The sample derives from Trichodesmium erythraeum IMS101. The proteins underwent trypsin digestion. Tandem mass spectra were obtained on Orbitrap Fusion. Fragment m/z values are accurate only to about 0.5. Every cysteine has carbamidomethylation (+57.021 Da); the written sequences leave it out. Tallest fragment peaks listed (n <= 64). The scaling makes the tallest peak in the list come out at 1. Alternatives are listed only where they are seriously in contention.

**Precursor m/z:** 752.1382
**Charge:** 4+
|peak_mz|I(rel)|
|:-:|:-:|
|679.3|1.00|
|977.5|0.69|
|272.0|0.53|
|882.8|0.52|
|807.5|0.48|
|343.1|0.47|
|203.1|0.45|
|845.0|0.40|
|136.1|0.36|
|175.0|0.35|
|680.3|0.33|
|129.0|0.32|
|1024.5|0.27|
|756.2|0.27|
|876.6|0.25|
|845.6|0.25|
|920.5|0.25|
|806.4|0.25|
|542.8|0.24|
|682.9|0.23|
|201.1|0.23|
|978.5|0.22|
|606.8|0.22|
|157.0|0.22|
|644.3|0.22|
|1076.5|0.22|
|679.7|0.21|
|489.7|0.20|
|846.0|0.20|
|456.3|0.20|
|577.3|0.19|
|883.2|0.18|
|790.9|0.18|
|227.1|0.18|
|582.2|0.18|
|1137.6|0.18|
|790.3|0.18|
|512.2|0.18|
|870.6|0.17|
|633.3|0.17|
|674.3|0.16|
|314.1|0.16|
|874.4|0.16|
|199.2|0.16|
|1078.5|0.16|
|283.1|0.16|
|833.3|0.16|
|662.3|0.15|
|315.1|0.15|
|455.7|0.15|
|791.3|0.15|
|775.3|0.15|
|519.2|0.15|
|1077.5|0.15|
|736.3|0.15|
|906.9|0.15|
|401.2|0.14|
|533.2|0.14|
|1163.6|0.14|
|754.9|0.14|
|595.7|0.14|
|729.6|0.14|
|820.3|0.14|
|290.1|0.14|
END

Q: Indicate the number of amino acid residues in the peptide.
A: A total of 27 residues.

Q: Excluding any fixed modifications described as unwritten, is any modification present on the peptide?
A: No modification to report.

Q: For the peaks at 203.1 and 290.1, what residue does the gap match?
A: Gap of 87.0 observed, consistent with residue mass 87.0 for serine (S).

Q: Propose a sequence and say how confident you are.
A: SDSALYIRPIYFATDESVGLKPANSYK
P(correct): 99%

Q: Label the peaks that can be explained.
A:
| m/z | ion |
|---|---|
| 679.3 | y6 |
| 977.5 | y9 |
| 272.0 | b3-H2O |
| 882.8 | y23+++ |
| 807.5 | y7 |
| 343.1 | b4-H2O |
| 203.1 | b2 |
| 845.0 | y22+++ |
| 136.1 | immonium Y |
| 175.0 | a2 |
| 920.5 | y8 |
| 978.5 | y9 isotope |
| 1076.5 | y10 |
| 456.3 | b5-H2O |
| 582.2 | y5 |
| 199.2 | y3++ |
| 662.3 | y6-NH3 |
| 1077.5 | y10 isotope |
| 1163.6 | y11 |
| 754.9 | y14++ |
| 290.1 | b3 |

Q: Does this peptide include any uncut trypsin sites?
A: None present.